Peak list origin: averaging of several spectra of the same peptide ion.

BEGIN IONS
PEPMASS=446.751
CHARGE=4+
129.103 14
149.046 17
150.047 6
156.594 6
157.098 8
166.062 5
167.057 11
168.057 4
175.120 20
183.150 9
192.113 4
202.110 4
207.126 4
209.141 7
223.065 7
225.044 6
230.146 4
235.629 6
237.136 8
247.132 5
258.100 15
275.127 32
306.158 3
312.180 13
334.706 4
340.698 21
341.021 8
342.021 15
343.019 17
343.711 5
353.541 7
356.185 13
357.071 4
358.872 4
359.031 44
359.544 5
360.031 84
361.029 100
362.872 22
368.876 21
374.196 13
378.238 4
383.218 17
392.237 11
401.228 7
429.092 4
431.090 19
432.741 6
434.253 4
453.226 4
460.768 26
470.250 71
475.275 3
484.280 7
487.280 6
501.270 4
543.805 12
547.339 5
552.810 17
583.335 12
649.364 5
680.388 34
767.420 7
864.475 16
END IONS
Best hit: HHVLKAPHPSPLSAHR - 99%
Chemical formula: C80H126N28O19; Monoisotopic mass: 1782.9754 Da; Intensity explained: 49%; From protein: Uracil-DNA glycosylase (ung, P12295); Taxon: Escherichia coli; Order not shown by the fragments: K5-A6
Assigned peaks: 156.594 is y2 2+, 175.120 is y1, 192.113 is y3 2+, 209.141 is HV-CO internal, 235.629 is y4 2+, 237.136 is HV internal, 247.132 is a2, 275.127 is b2, 306.158 is APH internal, 312.180 is y2, 334.706 is b6-H2O 2+, 340.698 is y6 2+, 343.711 is b6 2+, 356.185 is b3-H2O, 368.876 is b10 3+, 374.196 is b3, 383.218 is y3, 392.237 is b7 2+, 401.228 is b11 3+, 432.741 is y8 2+, 434.253 is KAPH internal, 453.226 is y4-NH3, 460.768 is b8 2+, 470.250 is y4, 487.280 is b4, 501.270 is y9 2+, 543.805 is b10-H2O 2+, 552.810 is b10 2+, 583.335 is y5, 649.364 is y12 2+, 680.388 is y6, 767.420 is y7, 864.475 is y8

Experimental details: The sample derives from Escherichia coli. Peptides were fragmented with HCD.